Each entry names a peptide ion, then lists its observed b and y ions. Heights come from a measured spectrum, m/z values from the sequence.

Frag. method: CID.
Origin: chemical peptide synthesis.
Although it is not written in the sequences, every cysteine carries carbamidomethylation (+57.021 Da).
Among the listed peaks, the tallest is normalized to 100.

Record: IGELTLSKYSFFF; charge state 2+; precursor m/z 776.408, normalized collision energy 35
300.155  16 (b3)
313.155  50 (y2)
413.239  17 (b4)
419.710  1 (y6++)
460.223  9 (y3)
463.226  1 (y7++)
503.284  1 (b9++)
514.287  19 (b5)
519.768  1 (y8++)
547.255  7 (y4)
570.292  1 (y9++)
620.335  16 (b11++)
626.834  1 (y10++)
627.371  36 (b6)
691.356  2 (y11++)
693.869  61 (b12++)
710.318  17 (y5)
714.403  14 (b7)
719.866  1 (y12++)
838.413  34 (y6)
842.498  21 (b8)
925.445  100 (y7)
1005.562  28 (b9)
1038.530  55 (y8)
1092.594  38 (b10)
1139.577  48 (y9)
1239.662  91 (b11)
1252.661  11 (y10)
1381.704  1 (y11)
1386.730  9 (b12)
1438.725  1 (y12)

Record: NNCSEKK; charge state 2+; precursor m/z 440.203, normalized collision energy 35
147.113  26 (y1)
229.093  24 (b2)
246.145  4 (y4++)
275.208  100 (y2)
326.160  12 (y5++)
367.150  7 (b6++)
383.182  83 (y6++)
389.124  39 (b3)
404.250  13 (y3)
476.156  5 (b4)
491.282  37 (y4)
605.198  49 (b5)
651.313  85 (y5)
733.293  13 (b6)
765.356  15 (y6)

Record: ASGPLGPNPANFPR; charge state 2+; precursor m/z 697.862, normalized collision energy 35
216.098  1 (b3)
272.172  10 (y2)
313.151  1 (b4)
408.212  8 (y7++)
419.240  14 (y3)
426.235  8 (b5)
456.738  1 (y8++)
483.256  13 (b6)
485.249  3 (y9++)
533.283  7 (y4)
541.791  1 (y10++)
580.309  1 (b7)
590.317  45 (y11++)
604.320  2 (y5)
618.828  58 (y12++)
662.344  4 (y13++)
701.373  3 (y6)
791.405  1 (b9)
815.416  3 (y7)
862.442  3 (b10)
912.469  100 (y8)
969.490  63 (y9)
976.485  8 (b11)
1082.574  3 (y10)
1123.553  10 (b12)
1179.627  1 (y11)
1220.606  1 (b13)
1236.648  1 (y12)

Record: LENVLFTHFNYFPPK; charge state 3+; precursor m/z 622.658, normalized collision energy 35
243.134  7 (b2)
244.166  2 (y2)
326.179  1 (y5++)
341.218  4 (y3)
357.177  4 (b3)
383.200  1 (y6++)
456.245  4 (b4)
477.756  1 (b8++)
488.287  1 (y4)
525.264  3 (y8++)
551.290  1 (b9++)
569.329  2 (b5)
575.788  7 (y9++)
608.311  1 (b10++)
649.322  15 (y10++)
651.350  1 (y5)
689.843  1 (b11++)
705.864  39 (y11++)
716.398  1 (b6)
755.398  12 (y12++)
763.377  1 (b12++)
765.393  1 (y6)
811.904  1 (b13++)
812.420  100 (y13++)
817.445  1 (b7)
860.430  1 (b14++)
876.941  12 (y14++)
912.461  1 (y7)
954.504  1 (b8)
1049.520  1 (y8)
1150.568  1 (y9)
1215.616  1 (b10)
1297.636  1 (y10)
1378.679  1 (b11)
1410.720  1 (y11)
1509.789  1 (y12)
1525.747  1 (b12)

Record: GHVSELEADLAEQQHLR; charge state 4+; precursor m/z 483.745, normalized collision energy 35
142.425  1 (y3+++)
175.119  1 (y1)
185.112  1 (y4+++)
191.098  1 (b4++)
195.088  1 (b2)
213.135  1 (y3++)
255.619  1 (b5++)
277.164  1 (y4++)
288.203  1 (y2)
294.156  1 (b3)
294.491  1 (y7+++)
312.161  11 (b6++)
332.186  3 (y8+++)
341.193  1 (y5++)
370.528  3 (y9+++)
376.682  43 (b7++)
381.188  1 (b4)
394.207  31 (y10+++)
405.714  10 (y6++)
412.201  31 (b8++)
425.262  2 (y3)
441.233  36 (y7++)
469.714  12 (b9++)
474.916  14 (y12+++)
497.775  20 (y8++)
510.231  8 (b5)
526.256  15 (b10++)
548.925  1 (b15+++)
553.320  1 (y4)
555.289  38 (y9++)
561.775  8 (b11++)
579.964  1 (y15+++)
586.620  1 (b16+++)
590.807  100 (y10++)
623.315  12 (b6)
625.650  1 (y16+++)
626.296  2 (b12++)
655.328  31 (y11++)
681.379  1 (y5)
690.326  1 (b13++)
711.870  1 (y12++)
752.357  12 (b7)
754.355  1 (b14++)
776.392  1 (y13++)
810.422  1 (y6)
822.884  1 (b15++)
823.394  1 (b8)
869.442  1 (y15++)
879.426  1 (b16++)
881.459  1 (y7)
938.421  2 (b9)
994.543  1 (y8)
1051.505  1 (b10)

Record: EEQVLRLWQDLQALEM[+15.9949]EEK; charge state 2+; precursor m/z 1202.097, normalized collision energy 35
387.151  6 (b3)
405.198  2 (y3)
486.219  2 (b4)
552.233  13 (y4)
591.817  1 (b9++)
599.304  7 (b5)
611.287  1 (y10++)
649.330  1 (b10++)
675.316  1 (y11++)
681.276  14 (y5)
705.872  1 (b11++)
755.405  14 (b6)
768.356  1 (y12++)
769.902  1 (b12++)
794.360  12 (y6)
805.420  6 (b13++)
824.898  1 (y13++)
865.397  21 (y7)
868.489  13 (b7)
902.949  2 (y14++)
926.484  3 (b15++)
959.491  3 (y15++)
993.456  8 (y8)
1000.001  2 (b16++)
1009.025  5 (y16++)
1054.568  28 (b8)
1064.523  5 (b17++)
1073.054  13 (y17++)
1106.540  73 (y9)
1129.044  4 (b18++)
1137.575  20 (y18++)
1182.627  26 (b9)
1221.567  13 (y10)
1297.654  100 (b10)
1349.625  7 (y11)
1410.738  27 (b11)
1535.705  8 (y12)
1538.796  47 (b12)
1609.833  35 (b13)
1648.789  6 (y13)
1722.917  39 (b14)
1804.890  2 (y14)
1851.960  29 (b15)
1917.974  3 (y15)
1998.995  4 (b16)

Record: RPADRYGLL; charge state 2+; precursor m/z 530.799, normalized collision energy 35
245.186  2 (y2)
254.161  5 (b2)
298.667  10 (b5++)
302.207  1 (y3)
311.190  1 (y5++)
325.198  4 (b3)
380.198  2 (b6++)
404.222  1 (y7++)
408.709  9 (b7++)
440.225  58 (b4)
452.748  16 (y8++)
465.251  100 (b8++)
465.271  100 (y4)
596.326  2 (b5)
621.372  63 (y5)
736.399  7 (y6)
759.390  1 (b6)
807.436  8 (y7)
816.411  2 (b7)
904.489  54 (y8)
929.495  10 (b8)

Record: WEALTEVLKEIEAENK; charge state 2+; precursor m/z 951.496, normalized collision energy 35
316.129  7 (b2)
387.166  16 (b3)
390.198  5 (y3)
461.235  28 (y4)
500.250  6 (b4)
537.295  2 (y9++)
590.278  20 (y5)
600.319  2 (b10++)
601.298  4 (b5)
651.351  3 (y11++)
701.875  8 (y12++)
703.362  25 (y6)
721.382  3 (b12++)
730.341  8 (b6)
756.901  6 (b13++)
758.417  23 (y13++)
793.935  100 (y14++)
821.422  7 (b14++)
829.409  23 (b7)
832.405  50 (y7)
858.457  13 (y15++)
878.444  13 (b15++)
942.493  79 (b8)
960.500  32 (y8)
1070.588  6 (b9)
1073.584  54 (y9)
1172.652  30 (y10)
1199.631  21 (b10)
1301.695  27 (y11)
1312.715  24 (b11)
1402.742  42 (y12)
1441.757  37 (b12)
1512.794  13 (b13)
1515.826  8 (y13)
1586.864  10 (y14)
1641.837  22 (b14)
1715.906  1 (y15)
1755.880  4 (b15)

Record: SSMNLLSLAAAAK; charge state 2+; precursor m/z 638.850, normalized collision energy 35
218.150  5 (y2)
289.187  11 (y3)
306.112  1 (b3)
316.192  1 (y7++)
360.224  25 (y4)
420.155  6 (b4)
429.276  1 (y9++)
431.261  23 (y5)
486.298  1 (y10++)
533.239  34 (b5)
544.345  22 (y6)
551.818  26 (y11++)
595.334  2 (y12++)
631.377  68 (y7)
646.323  8 (b6)
733.355  6 (b7)
744.461  100 (y8)
846.439  6 (b8)
857.545  19 (y9)
917.476  12 (b9)
971.588  25 (y10)
988.513  9 (b10)
1059.550  7 (b11)
1102.629  5 (y11)
1130.587  6 (b12)
1189.661  1 (y12)